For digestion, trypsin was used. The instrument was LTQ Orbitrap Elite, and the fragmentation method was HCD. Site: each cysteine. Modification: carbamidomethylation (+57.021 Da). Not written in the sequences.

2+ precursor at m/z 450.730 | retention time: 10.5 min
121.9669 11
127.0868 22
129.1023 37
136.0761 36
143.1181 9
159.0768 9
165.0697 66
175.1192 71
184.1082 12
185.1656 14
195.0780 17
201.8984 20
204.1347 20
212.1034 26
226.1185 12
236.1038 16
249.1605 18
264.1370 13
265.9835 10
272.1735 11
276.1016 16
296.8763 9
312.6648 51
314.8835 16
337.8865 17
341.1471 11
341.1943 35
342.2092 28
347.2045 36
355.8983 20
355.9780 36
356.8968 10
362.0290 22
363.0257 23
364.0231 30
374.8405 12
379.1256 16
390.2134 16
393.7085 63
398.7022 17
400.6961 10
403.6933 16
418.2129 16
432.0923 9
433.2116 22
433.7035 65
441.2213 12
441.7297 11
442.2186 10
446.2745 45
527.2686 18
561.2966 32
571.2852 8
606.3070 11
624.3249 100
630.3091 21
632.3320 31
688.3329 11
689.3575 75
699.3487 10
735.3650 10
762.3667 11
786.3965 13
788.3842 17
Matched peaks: 175.1192 (y1 +R), 347.2045 (y3 +AT), 446.2745 (y4 +V), 561.2966 (y5 +D), 632.3320 (y6 +A), 689.3575 (y7 +G), 393.7085 (y8 2+ +P), 212.1034 (b2 +NP), 195.0780 (b2-NH3), 184.1082 (a2), 441.7297 (p-H2O 2+), 442.2186 (p-NH3 2+), 226.1185 (int(PGA)), 341.1471 (int(PGAD))
Peptide call: NPGADVATR
Est. probability: 99%
PTMs: none; Molecular formula: C36H61N13O14; Bonds covered: 7 of 8; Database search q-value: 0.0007; Stretches of unproven order: A7-T8